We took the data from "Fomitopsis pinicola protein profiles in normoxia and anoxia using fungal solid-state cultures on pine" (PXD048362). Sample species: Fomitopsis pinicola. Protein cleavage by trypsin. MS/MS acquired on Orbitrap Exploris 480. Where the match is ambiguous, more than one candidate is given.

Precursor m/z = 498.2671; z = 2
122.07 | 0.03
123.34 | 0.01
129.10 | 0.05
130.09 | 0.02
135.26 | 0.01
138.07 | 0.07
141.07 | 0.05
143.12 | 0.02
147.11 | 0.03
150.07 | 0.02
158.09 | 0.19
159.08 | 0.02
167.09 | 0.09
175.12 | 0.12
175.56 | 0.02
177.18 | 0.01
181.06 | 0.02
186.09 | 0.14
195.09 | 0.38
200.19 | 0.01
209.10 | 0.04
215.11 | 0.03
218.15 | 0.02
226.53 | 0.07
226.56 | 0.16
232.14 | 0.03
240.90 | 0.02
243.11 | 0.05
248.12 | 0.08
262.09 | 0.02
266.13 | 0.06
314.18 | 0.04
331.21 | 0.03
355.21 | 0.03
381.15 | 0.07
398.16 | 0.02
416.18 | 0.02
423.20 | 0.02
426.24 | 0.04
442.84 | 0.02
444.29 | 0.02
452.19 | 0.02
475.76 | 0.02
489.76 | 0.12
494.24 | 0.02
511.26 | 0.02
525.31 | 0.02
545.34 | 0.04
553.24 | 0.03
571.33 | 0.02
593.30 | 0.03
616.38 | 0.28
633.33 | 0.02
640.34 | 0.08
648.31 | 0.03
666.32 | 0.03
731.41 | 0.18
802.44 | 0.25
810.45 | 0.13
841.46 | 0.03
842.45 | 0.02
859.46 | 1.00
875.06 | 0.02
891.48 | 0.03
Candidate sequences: {"NAGIDVAHAK": "firm"}
PTMs: none
Share of listed intensity explained: 21%
Bonds covered: 8 of 9
Neutral mass: 994.520 Da
Stretches of unproven order: N1-A2
Interpreted peaks: 147.11 -> y1, 218.15 -> y2, 355.21 -> y3, 426.24 -> y4, 525.31 -> y5, 640.34 -> y6, 810.45 -> y8, 186.09 -> b2, 243.11 -> b3, 129.10 -> y1-H2O, 130.09 -> y1-NH3, 158.09 -> a2, 215.11 -> a3, 489.76 -> precursor-NH3²⁺
Likely interfering peptide: HGADATIVGR, charge 2, m/z 498.76; its peaks: 175.12 -> y1, 195.09 -> b2, 232.14 -> y2, 266.13 -> b3, 331.21 -> y3, 381.15 -> b4, 444.29 -> y4, 452.19 -> b5, 545.34 -> y5, 553.24 -> b6, 616.38 -> y6, 666.32 -> b7, 731.41 -> y7, 802.44 -> y8, 859.46 -> y9